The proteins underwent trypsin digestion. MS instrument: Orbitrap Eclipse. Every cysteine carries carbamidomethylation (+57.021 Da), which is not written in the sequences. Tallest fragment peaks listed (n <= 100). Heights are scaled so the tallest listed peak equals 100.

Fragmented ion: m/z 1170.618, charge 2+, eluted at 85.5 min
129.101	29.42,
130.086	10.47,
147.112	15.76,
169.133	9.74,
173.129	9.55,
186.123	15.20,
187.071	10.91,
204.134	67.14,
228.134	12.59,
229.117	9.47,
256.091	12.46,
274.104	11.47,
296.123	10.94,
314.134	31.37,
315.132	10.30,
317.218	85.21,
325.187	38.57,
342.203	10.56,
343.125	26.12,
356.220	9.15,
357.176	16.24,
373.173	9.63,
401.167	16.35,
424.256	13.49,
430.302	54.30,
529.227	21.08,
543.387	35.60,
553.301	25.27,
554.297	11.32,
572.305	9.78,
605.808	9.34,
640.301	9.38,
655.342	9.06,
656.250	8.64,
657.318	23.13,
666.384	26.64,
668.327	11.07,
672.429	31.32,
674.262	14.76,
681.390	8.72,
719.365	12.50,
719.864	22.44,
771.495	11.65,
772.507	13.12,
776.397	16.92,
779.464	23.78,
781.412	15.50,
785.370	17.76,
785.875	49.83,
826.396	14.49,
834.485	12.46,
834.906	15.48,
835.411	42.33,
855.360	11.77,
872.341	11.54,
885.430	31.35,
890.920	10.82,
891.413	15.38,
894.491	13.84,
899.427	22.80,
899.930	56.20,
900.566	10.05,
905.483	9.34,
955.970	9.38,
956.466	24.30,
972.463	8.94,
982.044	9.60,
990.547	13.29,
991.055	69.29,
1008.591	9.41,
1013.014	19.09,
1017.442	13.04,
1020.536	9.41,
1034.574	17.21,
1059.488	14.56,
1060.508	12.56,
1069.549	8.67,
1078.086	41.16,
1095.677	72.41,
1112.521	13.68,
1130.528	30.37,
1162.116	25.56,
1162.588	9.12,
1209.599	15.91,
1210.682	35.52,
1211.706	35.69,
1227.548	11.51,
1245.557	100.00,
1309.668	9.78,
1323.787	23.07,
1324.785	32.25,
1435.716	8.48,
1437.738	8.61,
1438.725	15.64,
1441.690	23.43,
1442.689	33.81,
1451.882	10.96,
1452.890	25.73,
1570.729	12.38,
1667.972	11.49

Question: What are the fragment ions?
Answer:
147.112: y1
204.134: y2
317.218: y3
430.302: y4
543.387: y5
672.429: y6
771.495: y7
1095.677: y10
1323.787: y12
1451.882: y13
990.547: y18 2+
187.071: b2
274.104: b3
674.262: b7
1017.442: b10
1130.528: b11
1245.557: b12
1441.690: b14
785.370: b15 2+
834.906: b16 2+
899.427: b17 2+
955.970: b18 2+
129.101: y1-H2O
130.086: y1-NH3
186.123: y2-H2O
982.044: y18-NH3 2+
256.091: b3-H2O
343.125: b4-H2O
656.250: b7-H2O
1112.521: b11-H2O
1227.548: b12-H2O
826.396: b16-NH3 2+
890.920: b17-NH3 2+
1162.116: precursor-NH3 2+
228.134: int. VQ
229.117: int. LD
296.123: int. PTD-H2O
314.134: int. PTD
325.187: int. PVQ
342.203: int. VEL
356.220: int. ELL
357.176: int. QVE
373.173: int. SSPT
401.167: int. SPTD
424.256: int. PVQV
529.227: int. PTDSQ
553.301: int. PVQVE
657.318: int. PTDSQK
666.384: int. PVQVEL
1324.785: y12 isotope
1442.689: b14 isotope

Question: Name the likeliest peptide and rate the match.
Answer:
1. ADSSPTDSQKLDPVQVELLLGK - 99%